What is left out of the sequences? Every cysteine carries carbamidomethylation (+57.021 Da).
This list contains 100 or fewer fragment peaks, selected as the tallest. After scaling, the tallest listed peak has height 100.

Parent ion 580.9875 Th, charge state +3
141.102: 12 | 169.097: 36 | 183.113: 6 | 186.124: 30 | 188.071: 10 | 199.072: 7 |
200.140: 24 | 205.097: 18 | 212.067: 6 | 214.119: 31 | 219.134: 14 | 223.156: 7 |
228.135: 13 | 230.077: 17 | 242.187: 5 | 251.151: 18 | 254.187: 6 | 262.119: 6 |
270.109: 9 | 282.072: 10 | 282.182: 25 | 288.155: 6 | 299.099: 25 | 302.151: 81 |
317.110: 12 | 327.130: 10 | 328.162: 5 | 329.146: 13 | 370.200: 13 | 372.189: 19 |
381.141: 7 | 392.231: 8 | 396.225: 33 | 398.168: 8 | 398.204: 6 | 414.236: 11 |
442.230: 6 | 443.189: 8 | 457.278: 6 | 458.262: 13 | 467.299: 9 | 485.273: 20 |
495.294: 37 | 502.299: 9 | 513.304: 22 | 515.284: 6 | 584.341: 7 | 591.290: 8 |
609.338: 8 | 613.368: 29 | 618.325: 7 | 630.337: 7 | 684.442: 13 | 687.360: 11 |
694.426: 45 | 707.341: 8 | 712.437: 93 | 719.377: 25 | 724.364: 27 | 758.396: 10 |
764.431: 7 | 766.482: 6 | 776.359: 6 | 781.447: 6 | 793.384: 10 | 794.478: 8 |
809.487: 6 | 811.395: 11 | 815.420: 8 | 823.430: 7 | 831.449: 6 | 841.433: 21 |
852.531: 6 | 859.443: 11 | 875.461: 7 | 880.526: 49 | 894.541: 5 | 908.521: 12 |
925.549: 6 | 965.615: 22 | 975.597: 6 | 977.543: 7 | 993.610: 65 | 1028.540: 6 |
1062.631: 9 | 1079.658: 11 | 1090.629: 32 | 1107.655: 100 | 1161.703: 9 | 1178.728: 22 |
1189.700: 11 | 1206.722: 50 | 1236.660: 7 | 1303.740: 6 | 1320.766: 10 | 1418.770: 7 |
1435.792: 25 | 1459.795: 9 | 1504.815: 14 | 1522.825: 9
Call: AKGDLKVPAINVNDSVT
ID confidence: firm
Modifications: none | Chemical formula: C75H129N21O26 | Mass error: -0.6 ppm | Backbone bonds with an ion: 13 of 16 | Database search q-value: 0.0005 | Source protein: Adenosylhomocysteinase (ahcy-1, P27604) | Protein's organism: Caenorhabditis elegans | Observed mass: 1739.941 Da | Order not fixed by the main ion series: A1-K2, G3-D4, V16-T17
Peak labels: 1107.655 = b11; 712.437 = b7; 993.610 = b10; 1206.722 = b12; 880.526 = b9; 694.426 = b7-H2O; 495.294 = internal-PAINV; 396.225 = internal-PAIN; 1090.629 = b11-NH3; 613.368 = b6; 1435.792 = b14; 282.182 = internal-PAI; 299.099 = internal-NDS-H2O; 200.140 = b2; 965.615 = a10; 1178.728 = a12; 485.273 = b5; 372.189 = b4; 1504.815 = b15-H2O; 219.134 = y2; 329.146 = internal-VND; 684.442 = a7; 317.110 = internal-NDS; 1189.700 = b12-NH3; 414.236 = internal-KGDL; 1079.658 = a11; 1320.766 = b13; 1522.825 = b15; 443.189 = internal-NVND; 609.338 = internal-PAINVN; 1418.770 = b14-NH3; 809.487 = b8; 183.113 = b2-NH3; 852.531 = a9; 1303.740 = b13-NH3; 975.597 = b10-H2O; 288.155 = y3-H2O; 457.278 = a5; 328.162 = internal-NVN

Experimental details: Source organism: Caenorhabditis elegans. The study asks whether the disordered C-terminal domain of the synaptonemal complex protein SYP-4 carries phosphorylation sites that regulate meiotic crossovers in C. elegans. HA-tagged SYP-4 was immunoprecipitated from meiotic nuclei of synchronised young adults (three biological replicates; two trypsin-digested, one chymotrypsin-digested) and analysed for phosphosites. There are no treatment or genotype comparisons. The sample: strain: syp-4::ha(ie29); gfp::cosa-1(meIs8); genotype: HA-tagged SYP-4, GFP-tagged COSA-1; material: meiotic nuclei from germline; time: young adult (48 hours after L1); medium: peptone-enriched nematode growth medium with E. coli OP50; treatment: bait: anti-HA antibody (SYP-4::HA); extract: anti-HA immunoprecipitation, in-gel digestion. enzyme=chymotrypsin.